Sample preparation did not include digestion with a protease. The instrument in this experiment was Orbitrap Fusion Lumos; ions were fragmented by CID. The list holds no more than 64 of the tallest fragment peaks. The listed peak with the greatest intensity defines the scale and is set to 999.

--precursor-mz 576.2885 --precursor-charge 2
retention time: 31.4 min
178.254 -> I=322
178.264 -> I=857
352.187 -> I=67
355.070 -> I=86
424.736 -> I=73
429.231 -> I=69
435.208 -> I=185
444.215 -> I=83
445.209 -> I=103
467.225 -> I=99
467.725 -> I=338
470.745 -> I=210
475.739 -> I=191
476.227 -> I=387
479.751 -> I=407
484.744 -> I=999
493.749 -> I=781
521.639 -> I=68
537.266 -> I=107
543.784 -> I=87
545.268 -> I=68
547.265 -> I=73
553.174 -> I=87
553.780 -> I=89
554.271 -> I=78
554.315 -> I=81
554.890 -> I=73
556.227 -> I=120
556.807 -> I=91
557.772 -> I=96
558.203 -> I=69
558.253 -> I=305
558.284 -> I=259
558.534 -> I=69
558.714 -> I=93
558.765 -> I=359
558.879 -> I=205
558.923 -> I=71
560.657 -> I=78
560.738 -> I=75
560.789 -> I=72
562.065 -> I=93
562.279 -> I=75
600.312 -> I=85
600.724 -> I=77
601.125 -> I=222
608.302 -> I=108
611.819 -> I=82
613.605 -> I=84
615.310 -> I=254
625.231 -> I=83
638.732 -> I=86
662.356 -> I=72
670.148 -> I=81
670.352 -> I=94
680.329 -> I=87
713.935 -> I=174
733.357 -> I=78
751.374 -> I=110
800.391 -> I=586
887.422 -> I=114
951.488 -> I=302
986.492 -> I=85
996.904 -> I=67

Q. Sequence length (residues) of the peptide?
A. Peptide length = 11 residues.

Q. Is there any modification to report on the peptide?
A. No, nothing to report.

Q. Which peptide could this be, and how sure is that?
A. AESKQAGQSVF
Est. probability: 99%

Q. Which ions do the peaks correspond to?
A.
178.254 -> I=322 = unassigned
178.264 -> I=857 = unassigned
352.187 -> I=67 = y(3)
355.070 -> I=86 = unassigned
424.736 -> I=73 = unassigned
429.231 -> I=69 = unassigned
435.208 -> I=185 = b(9)-H2O 2+
444.215 -> I=83 = b(9) 2+
445.209 -> I=103 = unassigned
467.225 -> I=99 = unassigned
467.725 -> I=338 = unassigned
470.745 -> I=210 = unassigned
475.739 -> I=191 = unassigned
476.227 -> I=387 = unassigned
479.751 -> I=407 = unassigned
484.744 -> I=999 = b(10)-H2O 2+
493.749 -> I=781 = b(10) 2+
521.639 -> I=68 = unassigned
537.266 -> I=107 = y(5)
543.784 -> I=87 = unassigned
545.268 -> I=68 = unassigned
547.265 -> I=73 = unassigned
553.174 -> I=87 = unassigned
553.780 -> I=89 = unassigned
554.271 -> I=78 = unassigned
554.315 -> I=81 = unassigned
554.890 -> I=73 = unassigned
556.227 -> I=120 = unassigned
556.807 -> I=91 = unassigned
557.772 -> I=96 = unassigned
558.203 -> I=69 = unassigned
558.253 -> I=305 = unassigned
558.284 -> I=259 = unassigned
558.534 -> I=69 = unassigned
558.714 -> I=93 = unassigned
558.765 -> I=359 = unassigned
558.879 -> I=205 = unassigned
558.923 -> I=71 = unassigned
560.657 -> I=78 = unassigned
560.738 -> I=75 = unassigned
560.789 -> I=72 = unassigned
562.065 -> I=93 = unassigned
562.279 -> I=75 = unassigned
600.312 -> I=85 = unassigned
600.724 -> I=77 = unassigned
601.125 -> I=222 = unassigned
608.302 -> I=108 = y(6)
611.819 -> I=82 = unassigned
613.605 -> I=84 = unassigned
615.310 -> I=254 = b(6)
625.231 -> I=83 = unassigned
638.732 -> I=86 = unassigned
662.356 -> I=72 = unassigned
670.148 -> I=81 = unassigned
670.352 -> I=94 = unassigned
680.329 -> I=87 = unassigned
713.935 -> I=174 = unassigned
733.357 -> I=78 = unassigned
751.374 -> I=110 = unassigned
800.391 -> I=586 = b(8)
887.422 -> I=114 = b(9)
951.488 -> I=302 = y(9)
986.492 -> I=85 = b(10)
996.904 -> I=67 = unassigned

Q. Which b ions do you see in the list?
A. b6, b8, b9 and b10.